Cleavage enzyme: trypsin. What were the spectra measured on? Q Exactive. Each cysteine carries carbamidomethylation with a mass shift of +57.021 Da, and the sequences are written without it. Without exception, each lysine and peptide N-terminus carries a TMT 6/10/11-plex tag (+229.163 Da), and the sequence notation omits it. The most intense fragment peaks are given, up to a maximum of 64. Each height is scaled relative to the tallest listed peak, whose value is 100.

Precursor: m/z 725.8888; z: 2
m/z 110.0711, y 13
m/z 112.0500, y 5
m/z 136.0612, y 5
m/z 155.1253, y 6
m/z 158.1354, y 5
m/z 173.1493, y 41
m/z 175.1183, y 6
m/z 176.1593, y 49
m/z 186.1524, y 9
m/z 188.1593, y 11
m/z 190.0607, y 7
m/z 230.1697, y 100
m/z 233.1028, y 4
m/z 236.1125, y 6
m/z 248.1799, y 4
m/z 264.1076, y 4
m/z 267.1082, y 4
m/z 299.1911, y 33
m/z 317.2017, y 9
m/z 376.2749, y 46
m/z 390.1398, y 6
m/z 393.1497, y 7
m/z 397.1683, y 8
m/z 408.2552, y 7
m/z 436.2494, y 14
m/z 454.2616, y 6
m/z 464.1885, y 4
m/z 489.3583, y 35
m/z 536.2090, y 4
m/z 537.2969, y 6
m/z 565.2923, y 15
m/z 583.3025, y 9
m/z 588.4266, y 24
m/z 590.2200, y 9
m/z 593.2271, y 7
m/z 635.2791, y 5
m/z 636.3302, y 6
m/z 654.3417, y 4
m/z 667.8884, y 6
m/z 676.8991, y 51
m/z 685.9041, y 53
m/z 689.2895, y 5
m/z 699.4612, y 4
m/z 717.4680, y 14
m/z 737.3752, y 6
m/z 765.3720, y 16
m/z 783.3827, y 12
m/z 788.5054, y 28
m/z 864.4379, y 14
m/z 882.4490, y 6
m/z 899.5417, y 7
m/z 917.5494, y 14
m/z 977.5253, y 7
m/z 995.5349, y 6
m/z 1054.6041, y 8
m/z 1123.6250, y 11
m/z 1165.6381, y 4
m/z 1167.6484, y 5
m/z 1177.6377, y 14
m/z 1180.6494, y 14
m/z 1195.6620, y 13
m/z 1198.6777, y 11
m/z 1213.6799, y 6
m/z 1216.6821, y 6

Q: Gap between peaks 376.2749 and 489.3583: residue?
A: Taking the difference yields 113.0834, in agreement with leucine or isoleucine (L/I), residue mass 113.0841.

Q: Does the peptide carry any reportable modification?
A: Yes, report phosphorylation on S1.

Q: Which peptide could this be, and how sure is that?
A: S[+79.9663]HEAEVLK
ID confidence: 0.99
Other contenders: none

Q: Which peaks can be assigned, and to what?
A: Imm-H at 110.0711; tag ion at 230.1697; y_1 at 376.2749; b_1 at 397.1683; b_2-H3PO4 at 436.2494; y_2 at 489.3583; b_3-H3PO4 at 565.2923; y_3 at 588.4266; a_3 at 635.2791; b_4-H3PO4 at 636.3302; precursor-H3PO4^2 at 676.8991; y_4-H2O at 699.4612; y_4 at 717.4680; b_5-H3PO4 at 765.3720; y_5 at 788.5054; b_6-H3PO4 at 864.4379; y_6-H2O at 899.5417; y_6 at 917.5494; b_7-H3PO4 at 977.5253; y_7 at 1054.6041

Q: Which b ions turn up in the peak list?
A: b1.

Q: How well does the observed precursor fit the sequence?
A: Theory gives m/z 725.8890; the error is then -0.3 ppm.

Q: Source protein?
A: Stathmin (STMN1, P16949), residues 63 to 70.

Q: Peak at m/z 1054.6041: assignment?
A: m/z 1054.6041 represents y_7, namely the last 7 residues (HEAEVLK), charge 1+.